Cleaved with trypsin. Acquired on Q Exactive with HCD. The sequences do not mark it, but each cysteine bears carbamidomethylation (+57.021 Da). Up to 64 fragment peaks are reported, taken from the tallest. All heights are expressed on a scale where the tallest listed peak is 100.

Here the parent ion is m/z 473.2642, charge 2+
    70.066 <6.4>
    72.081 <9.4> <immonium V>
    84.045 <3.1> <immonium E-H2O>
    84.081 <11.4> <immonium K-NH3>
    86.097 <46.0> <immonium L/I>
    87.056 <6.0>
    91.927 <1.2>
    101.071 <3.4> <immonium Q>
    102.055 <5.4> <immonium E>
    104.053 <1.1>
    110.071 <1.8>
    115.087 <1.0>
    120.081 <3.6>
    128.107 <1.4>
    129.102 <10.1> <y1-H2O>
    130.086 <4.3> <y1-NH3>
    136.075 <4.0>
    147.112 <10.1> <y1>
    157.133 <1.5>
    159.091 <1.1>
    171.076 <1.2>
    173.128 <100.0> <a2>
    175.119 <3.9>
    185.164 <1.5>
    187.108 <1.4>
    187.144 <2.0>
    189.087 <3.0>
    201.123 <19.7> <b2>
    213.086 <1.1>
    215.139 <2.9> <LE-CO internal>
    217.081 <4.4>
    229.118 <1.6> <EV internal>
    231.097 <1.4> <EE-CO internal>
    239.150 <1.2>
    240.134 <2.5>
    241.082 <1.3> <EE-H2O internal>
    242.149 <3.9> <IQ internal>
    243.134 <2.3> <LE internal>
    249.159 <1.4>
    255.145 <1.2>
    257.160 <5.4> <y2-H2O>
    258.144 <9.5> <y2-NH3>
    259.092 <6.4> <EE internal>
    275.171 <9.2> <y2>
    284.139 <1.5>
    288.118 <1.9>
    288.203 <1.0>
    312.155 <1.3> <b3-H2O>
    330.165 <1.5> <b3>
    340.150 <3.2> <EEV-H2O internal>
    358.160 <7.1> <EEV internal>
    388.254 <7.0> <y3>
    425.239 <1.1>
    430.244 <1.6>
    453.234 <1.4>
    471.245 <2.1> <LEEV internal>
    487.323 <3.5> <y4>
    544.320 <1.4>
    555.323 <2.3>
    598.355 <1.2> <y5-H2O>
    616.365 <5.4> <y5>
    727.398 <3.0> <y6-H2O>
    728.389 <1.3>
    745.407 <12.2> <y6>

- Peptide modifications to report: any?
  No modifications to list.

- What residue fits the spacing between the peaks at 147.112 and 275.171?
  Observed difference: 128.059. Matching residue: glutamine (Q). Residue mass: 128.059.

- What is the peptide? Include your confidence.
  1. SLEEVIQK (confidence 99%)

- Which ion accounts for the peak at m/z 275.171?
  The peak at m/z 275.171 comes from y2, that is, the last 2 residues (QK), charge 1+.